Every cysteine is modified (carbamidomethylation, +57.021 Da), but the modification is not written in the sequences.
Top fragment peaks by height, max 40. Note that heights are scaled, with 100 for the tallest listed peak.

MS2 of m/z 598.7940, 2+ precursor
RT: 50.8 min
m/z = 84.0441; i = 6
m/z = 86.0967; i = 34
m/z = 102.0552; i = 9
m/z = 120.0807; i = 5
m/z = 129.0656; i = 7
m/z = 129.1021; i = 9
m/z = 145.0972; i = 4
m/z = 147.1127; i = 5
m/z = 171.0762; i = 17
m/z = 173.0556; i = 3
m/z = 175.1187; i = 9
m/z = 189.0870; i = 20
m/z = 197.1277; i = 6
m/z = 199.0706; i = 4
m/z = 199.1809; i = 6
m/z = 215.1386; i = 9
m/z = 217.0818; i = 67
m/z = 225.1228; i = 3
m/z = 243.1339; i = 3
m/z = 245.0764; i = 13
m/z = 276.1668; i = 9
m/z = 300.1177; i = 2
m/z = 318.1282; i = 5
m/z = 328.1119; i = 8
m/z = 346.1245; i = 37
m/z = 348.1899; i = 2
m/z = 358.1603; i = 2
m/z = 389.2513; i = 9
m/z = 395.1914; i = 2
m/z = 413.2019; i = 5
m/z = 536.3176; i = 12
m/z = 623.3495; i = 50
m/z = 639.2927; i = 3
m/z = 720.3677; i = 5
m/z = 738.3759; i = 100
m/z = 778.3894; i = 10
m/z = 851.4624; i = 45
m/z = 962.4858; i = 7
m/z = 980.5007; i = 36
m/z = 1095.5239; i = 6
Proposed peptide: TDEIDSFITR (99%)
Modifications: none
Chemical formula: C51H81N13O20
Mass error: +1.1 ppm
Share of listed intensity explained: 88%
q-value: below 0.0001
Protein: Terpene cyclase/mutase family member (SMACR_03193, A0A8S8ZYV0)
Location: 574-583
Measured neutral mass: 1195.573 Da
Order taken from the database: none
Peak annotations:
175.1187 y1 +R
276.1668 y2 +T
389.2513 y3 +I
536.3176 y4 +F
623.3495 y5 +S
738.3759 y6 +D
851.4624 y7 +I
980.5007 y8 +E
1095.5239 y9 +D
217.0818 b2 +TD
346.1245 b3 +E
720.3677 y6-18
962.4858 y8-18
199.0706 b2-18
328.1119 b3-18
189.0870 a2
318.1282 a3
197.1277 internal IT-18
215.1386 internal IT
225.1228 internal EI-18
243.1339 internal EI
245.0764 internal DE
348.1899 internal SFI
358.1603 internal DEI
84.0441 imm(E-18)
86.0967 imm(L/I)
102.0552 imm(E)
120.0807 imm(F)

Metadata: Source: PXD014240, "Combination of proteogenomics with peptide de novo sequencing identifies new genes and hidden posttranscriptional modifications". Sample organism: Sordaria macrospora. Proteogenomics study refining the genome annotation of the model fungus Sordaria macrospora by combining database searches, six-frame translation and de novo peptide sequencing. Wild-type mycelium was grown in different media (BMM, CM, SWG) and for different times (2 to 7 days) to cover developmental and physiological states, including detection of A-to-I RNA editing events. Conditions of this sample: strain: R19027 (wild type); genotype: wild type; genome: PRJNA391581; material: mycelium; time: 7 days; medium: BMM liquid medium; method: trypsin digestion, pH 8. Enzymatic digestion was performed using trypsin.